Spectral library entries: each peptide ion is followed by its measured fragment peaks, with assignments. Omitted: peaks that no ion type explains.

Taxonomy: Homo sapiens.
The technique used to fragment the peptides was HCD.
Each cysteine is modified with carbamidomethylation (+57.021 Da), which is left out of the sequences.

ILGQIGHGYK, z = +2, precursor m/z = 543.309
[101.072,19.2] [Imm-Q]
[110.072,37.2] [Imm-H]
[129.103,57.6] [y1-H2O+]
[130.087,13.9] [y1-NH3+]
[136.076,29.7] [Imm-Y]
[143.118,11.1] [int. LG-CO]
[147.113,23.4] [y1+]
[158.093,6.9] [int. GQ-CO]
[171.113,6.1] [int. LG]
[186.088,13.0] [int. GQ]
[195.088,6.0] [int. GH]
[199.181,88.9] [a2+]
[227.176,26.1] [b2+]
[284.197,5.5] [b3+]
[299.172,9.9] [int. LGQ]
[367.197,13.1] [y3+]
[430.225,9.3] [y8++]
[486.768,9.0] [y9++]
[504.256,18.5] [y4+]
[561.278,32.2] [y5+]
[674.362,24.9] [y6+]
[842.417,11.5] [y8-NH3+]
[859.443,100.0] [y8+]
[972.528,22.7] [y9+]
How sure: near certain

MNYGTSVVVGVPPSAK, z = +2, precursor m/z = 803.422
[129.104,1.5] [y1-H2O+]
[136.077,3.2] [Imm-Y]
[147.114,1.4] [y1+]
[218.098,1.2] [a2+]
[218.151,1.1] [y2+]
[221.093,1.2] [int. YG]
[229.066,2.8] [b2-NH3+]
[246.092,17.3] [b2+]
[250.120,1.6] [int. NY-CO]
[256.167,1.0] [int. VVG]
[278.114,2.0] [int. NY]
[282.147,1.3] [int. PPS]
[304.132,1.0] [int. YGT-H2O]
[305.184,1.9] [y3+]
[322.142,1.5] [int. YGT]
[335.136,1.3] [int. NYG]
[353.184,2.6] [int. PPSA]
[402.238,6.6] [y4+]
[409.157,3.5] [b3+]
[449.154,1.6] [b4-NH3+]
[466.182,1.4] [b4+]
[481.282,7.2] [y5-H2O+]
[499.291,100.0] [y5+]
[549.219,1.5] [b5-H2O+]
[550.205,1.4] [b5-NH3+]
[567.229,1.3] [b5+]
[598.360,3.9] [y6+]
[636.250,1.2] [b6-H2O+]
[655.383,17.1] [y7+]
[735.319,1.5] [b7-H2O+]
[736.305,2.7] [b7-NH3+]
[753.334,1.1] [b7+]
[754.452,15.5] [y8+]
[835.372,2.6] [b8-NH3+]
[853.521,16.8] [y9+]
[952.592,3.8] [y10+]
[990.474,1.4] [b10-H2O+]
[1039.622,7.5] [y11+]
[1140.674,3.1] [y12+]
[1197.693,6.7] [y13+]
[1360.753,2.7] [y14+]
How sure: near certain

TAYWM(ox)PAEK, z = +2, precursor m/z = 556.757
[129.102,8.3] [y1-H2O+]
[130.086,6.9] [y1-NH3+]
[136.076,100.0] [Imm-Y]
[141.102,2.9] [int. PA-CO]
[145.097,91.3] [a2+]
[147.113,12.3] [y1+]
[159.092,10.0] [Imm-W]
[169.097,6.9] [int. PA]
[173.092,43.2] [b2+]
[245.095,2.5] [int. M(ox)P]
[258.145,8.1] [y2-H2O+]
[276.155,13.8] [y2+]
[298.140,9.0] [int. PAE]
[322.155,9.9] [int. YW-CO]
[329.183,2.6] [y3-H2O+]
[334.122,4.6] [int. WM(ox)]
[336.155,6.0] [b3+]
[347.192,5.8] [y3+]
[350.150,9.0] [int. YW]
[389.183,4.9] [y6++]
[426.234,4.0] [y4-H2O+]
[444.245,77.6] [y4+]
[445.176,3.2] [int. M(ox)PAE]
[470.715,8.3] [y7++]
[497.185,5.7] [int. YWM(ox)]
[527.282,13.7] [y5-CH4SO+]
[573.269,3.2] [y5-H2O+]
[591.281,32.7] [y5+]
[713.362,16.4] [y6-CH4SO+]
[777.360,40.0] [y6+]
[876.425,25.6] [y7-CH4SO+]
[940.424,27.5] [y7+]
[947.465,3.5] [y8-CH4SO+]
[1011.463,3.2] [y8+]
How sure: near certain